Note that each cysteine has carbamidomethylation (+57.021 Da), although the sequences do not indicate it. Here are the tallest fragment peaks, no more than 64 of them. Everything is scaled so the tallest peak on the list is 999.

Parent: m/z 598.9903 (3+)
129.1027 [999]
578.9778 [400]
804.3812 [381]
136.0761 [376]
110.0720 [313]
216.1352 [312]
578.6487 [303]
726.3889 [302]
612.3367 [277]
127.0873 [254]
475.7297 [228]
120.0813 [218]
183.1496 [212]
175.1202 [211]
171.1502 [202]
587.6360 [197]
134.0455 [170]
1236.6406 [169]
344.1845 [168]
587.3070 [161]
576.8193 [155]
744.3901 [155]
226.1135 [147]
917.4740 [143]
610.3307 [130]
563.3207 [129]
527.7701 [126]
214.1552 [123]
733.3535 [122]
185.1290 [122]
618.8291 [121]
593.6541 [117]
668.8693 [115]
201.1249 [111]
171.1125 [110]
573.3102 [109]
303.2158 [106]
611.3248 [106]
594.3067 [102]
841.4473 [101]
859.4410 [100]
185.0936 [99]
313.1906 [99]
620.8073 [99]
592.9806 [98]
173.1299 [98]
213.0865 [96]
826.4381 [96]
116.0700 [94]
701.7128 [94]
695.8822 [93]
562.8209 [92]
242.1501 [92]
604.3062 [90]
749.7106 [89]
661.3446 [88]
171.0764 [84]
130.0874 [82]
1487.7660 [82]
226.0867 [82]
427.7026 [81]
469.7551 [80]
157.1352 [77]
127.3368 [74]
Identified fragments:
y1: 134.0455
b2: 216.1352
b3: 313.1906
y3: 344.1845
b9(2+): 469.7551
b11(2+): 576.8193
p-H2O(3+): 592.9806
b12(2+): 612.3367
b13(2+): 668.8693
b14(2+): 726.3889
b8: 841.4473
Top candidate: SKPSKPSEPTLALDPID [99%]
Modifications: none; Precursor mass error: +4.4 ppm; Intensity explained: 18%; Bond coverage: 9 of 16; Protein match: Titin (TTN, A0ABM5EUM0); Location: 23416-23432; Species: Pogona vitticeps; Observed mass: 1793.949 Da; Termini: one end was not made by the enzyme; Stretches of unproven order: S1-K2, S4-E8, T10-L11, P15-I16

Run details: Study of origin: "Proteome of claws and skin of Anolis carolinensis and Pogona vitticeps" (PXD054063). Species listed for the study: Anolis carolinensis and Pogona vitticeps. Experimental condition: material: back skin. The digest was prepared with trypsin. Run on Orbitrap Exploris 480, fragmented with HCD.